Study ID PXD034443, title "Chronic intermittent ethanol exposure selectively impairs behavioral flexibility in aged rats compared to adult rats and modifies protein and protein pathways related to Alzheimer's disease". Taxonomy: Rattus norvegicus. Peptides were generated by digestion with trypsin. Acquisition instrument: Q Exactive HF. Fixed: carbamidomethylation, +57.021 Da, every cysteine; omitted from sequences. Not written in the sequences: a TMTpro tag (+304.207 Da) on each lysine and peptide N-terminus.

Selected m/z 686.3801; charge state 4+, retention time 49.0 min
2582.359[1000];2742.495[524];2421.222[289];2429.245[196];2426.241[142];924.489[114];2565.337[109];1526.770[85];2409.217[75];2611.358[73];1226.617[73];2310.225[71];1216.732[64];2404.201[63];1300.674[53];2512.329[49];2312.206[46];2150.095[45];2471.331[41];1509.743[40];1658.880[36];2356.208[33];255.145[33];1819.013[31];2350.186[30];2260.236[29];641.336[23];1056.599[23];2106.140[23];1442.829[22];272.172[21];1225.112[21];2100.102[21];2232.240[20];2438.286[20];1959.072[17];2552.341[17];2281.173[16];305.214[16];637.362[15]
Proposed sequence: QGFFKPEYGRPSVSAPNPR
ID confidence: almost certain
Mods: only the fixed ones | Elemental formula: C113[13C]14H194N30[15N]4O33 | Monoisotopic mass: 2741.4899 Da | Mass error: +0.5 ppm | Explained intensity: 34% | Cleavages seen: 9 of 18 | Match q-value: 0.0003 | Neutral mass: 2741.491 Da
Marked peaks: 2742.495 = precursor; 924.489 = y(9); 1526.770 = y(14); 2310.225 = y(18); 1216.732 = b(5); 1300.674 = y(12); 2471.331 = b(17); 1509.743 = y(14)-NH3; 255.145 = y(2)-NH3; 1819.013 = b(10); 2260.236 = b(15); 641.336 = y(6); 2106.140 = y(16); 1442.829 = b(7); 272.172 = y(2); 2232.240 = a(15); 1959.072 = y(15); 305.214 = intact tag; 637.362 = b(3)